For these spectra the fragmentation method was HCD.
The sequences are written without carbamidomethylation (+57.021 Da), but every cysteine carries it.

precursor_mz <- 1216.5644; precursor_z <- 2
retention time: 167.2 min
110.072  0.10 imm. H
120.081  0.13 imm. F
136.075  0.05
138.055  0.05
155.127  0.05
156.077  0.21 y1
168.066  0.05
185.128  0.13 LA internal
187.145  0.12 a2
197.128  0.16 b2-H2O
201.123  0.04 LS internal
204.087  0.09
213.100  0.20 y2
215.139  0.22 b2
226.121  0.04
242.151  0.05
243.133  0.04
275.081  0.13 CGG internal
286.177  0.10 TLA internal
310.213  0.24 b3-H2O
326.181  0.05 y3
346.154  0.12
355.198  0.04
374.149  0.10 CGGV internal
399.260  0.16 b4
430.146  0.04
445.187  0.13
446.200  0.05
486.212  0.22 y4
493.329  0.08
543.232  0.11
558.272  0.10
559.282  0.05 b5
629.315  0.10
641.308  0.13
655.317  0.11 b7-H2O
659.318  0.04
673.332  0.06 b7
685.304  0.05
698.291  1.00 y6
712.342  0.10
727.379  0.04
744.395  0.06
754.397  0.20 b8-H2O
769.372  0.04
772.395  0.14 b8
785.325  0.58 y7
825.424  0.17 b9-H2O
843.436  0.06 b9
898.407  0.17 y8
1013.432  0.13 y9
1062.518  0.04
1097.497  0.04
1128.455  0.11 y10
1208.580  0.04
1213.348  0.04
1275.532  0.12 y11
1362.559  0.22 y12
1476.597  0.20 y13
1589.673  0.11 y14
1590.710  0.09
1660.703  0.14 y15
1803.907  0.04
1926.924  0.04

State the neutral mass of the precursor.
2431.114 Da, the result of (m/z minus 1.00728) times 2.

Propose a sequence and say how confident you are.
LTLACGGVALNSFDDLSPDCLGH, 99%

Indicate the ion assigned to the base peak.
m/z 698.291: y6, the last 6 residues (PDCLGH), charge 1+.

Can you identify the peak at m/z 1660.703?
Identity of m/z 1660.703: y15 - the last 15 residues (ALNSFDDLSPDCLGH), charge 1+.